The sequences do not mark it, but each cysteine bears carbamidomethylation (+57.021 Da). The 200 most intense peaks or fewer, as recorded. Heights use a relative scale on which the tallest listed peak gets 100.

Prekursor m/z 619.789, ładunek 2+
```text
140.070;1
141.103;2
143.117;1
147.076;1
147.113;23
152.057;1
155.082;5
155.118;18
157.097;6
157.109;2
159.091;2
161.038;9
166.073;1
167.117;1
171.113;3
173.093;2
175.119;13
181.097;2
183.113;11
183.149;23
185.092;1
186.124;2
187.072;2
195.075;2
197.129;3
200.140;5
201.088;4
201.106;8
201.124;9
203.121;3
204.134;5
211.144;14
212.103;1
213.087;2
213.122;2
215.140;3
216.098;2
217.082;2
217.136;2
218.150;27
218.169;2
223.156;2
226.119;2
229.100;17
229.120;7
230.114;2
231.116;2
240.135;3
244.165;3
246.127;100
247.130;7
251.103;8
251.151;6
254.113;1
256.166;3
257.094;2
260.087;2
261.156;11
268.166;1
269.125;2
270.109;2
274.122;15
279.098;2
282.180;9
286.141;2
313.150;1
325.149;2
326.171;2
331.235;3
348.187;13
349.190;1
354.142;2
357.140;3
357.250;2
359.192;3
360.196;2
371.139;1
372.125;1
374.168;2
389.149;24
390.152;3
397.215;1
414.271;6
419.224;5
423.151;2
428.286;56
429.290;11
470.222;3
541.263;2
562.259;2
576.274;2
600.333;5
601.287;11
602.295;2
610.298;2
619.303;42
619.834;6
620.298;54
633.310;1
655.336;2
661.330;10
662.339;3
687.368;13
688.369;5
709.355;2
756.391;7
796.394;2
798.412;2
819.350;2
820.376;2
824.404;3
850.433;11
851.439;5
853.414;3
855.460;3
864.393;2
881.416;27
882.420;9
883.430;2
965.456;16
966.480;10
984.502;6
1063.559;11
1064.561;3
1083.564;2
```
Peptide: CLDYSGDPIAK (99%)
Cleavages seen: 8 of 10
Protein: Di-N-acetylchitobiase (CTBS, F6TSN2)
Species: Equus caballus
Measured neutral mass: 1237.563 Da
Stretches of unproven order: C1-L2, G6-D7
Ions assigned:
y1 +K	147.113
y2 +A	218.150
y3 +I	331.235
y4 +P	428.286
y6 +GD	600.333
y7 +S	687.368
y8 +Y	850.433
y9 +D	965.456
b2 +CL	274.122
b3 +D	389.149
y2-H2O	200.140
y2-NH3	201.124
b3-H2O	371.139
a2	246.127
internal-PI-CO	183.149
internal-DP-CO	185.092
internal-PI	211.144
internal-DP	213.087
internal-LD	229.120
internal-YS	251.103
internal-SGD	260.087
internal-GDP	270.109
internal-DY	279.098
internal-PIA	282.180
internal-DPI	326.171
internal-SGDP	357.140
internal-DYSG	423.151
a2+i	247.130
b3+i	390.152
y4+i	429.290
y7+i	688.369
y8+i	851.439

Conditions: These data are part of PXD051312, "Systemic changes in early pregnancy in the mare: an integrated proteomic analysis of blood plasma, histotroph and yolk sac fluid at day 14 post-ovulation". The sample is from Equus caballus. Digestion of the proteins employed trypsin. These are HCD spectra.